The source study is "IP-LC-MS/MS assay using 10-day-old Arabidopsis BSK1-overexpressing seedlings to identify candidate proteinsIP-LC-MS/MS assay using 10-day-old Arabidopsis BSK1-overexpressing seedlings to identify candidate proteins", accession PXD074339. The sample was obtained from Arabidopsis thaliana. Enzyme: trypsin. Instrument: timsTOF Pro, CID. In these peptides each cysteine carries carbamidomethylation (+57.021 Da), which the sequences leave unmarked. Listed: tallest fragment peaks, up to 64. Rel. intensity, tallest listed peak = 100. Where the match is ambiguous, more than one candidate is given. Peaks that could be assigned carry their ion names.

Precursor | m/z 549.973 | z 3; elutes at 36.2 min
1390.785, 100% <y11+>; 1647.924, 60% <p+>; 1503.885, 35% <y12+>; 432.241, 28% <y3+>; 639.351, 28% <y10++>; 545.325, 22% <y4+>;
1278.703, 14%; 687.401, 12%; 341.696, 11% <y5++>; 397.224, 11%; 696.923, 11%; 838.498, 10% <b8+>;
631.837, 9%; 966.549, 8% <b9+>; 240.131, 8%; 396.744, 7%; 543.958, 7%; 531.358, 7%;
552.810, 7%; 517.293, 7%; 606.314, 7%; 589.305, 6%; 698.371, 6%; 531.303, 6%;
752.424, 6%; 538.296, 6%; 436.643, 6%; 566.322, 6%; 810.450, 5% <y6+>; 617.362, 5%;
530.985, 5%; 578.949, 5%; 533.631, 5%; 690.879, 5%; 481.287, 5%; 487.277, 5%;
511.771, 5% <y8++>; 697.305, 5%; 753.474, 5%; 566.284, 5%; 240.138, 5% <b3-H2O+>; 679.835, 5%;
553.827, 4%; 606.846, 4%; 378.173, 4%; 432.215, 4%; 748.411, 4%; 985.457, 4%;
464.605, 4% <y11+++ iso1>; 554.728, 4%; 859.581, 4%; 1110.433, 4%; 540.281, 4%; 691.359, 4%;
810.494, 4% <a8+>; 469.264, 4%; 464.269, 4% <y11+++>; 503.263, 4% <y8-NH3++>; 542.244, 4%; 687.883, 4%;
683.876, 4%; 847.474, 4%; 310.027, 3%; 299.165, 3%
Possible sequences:
* GSILVRPDQHIAWR | very strong
Modified residues: none | Monoisotopic mass: 1646.9005 Da | Backbone bonds with an ion: 8 of 13 | Observed mass: 1646.897 Da